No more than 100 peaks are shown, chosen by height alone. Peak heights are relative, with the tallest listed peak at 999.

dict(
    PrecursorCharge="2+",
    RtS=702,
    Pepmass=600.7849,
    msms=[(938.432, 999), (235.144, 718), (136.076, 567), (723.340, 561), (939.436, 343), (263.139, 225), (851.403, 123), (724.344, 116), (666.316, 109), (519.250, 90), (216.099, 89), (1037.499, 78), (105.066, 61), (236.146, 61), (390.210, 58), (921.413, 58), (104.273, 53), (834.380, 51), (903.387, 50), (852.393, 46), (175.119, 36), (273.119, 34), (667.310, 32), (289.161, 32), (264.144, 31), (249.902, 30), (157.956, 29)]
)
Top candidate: YVSQGFETNR, high
Elemental formula: C52H77N15O18
Intensity explained: 94%
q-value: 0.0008
Species: Eubacterium maltosivorans
Observed mass: 1199.555 Da
Order not fixed by the main ion series: none
Fragment assignments:
y(1)	175.119
y(2)	289.161
y(3)	390.210
y(4)	519.250
y(5)	666.316
y(6)	723.340
y(7)	851.403
y(8)	938.432
y(9)	1037.499
b(2)	263.139
y(7)-17	834.380
y(8)-17	921.413
a(2)	235.144
internal SQ	216.099
internal SQG	273.119
imm. Y	136.076
a(2) isotope	236.146
b(2) isotope	264.144
y(6) isotope	724.344
y(8) isotope	939.436

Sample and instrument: Taxon: Eubacterium maltosivorans. The sample: material: cells; medium: basal medium with 2.5 g/L peptone and 2.5 g/L yeast extract; treatment: choline; dose: 20 mM; time: late exponential phase. Enzyme: trypsin. The mass spectrometer used was Orbitrap Exploris 480, with HCD as the fragmentation method.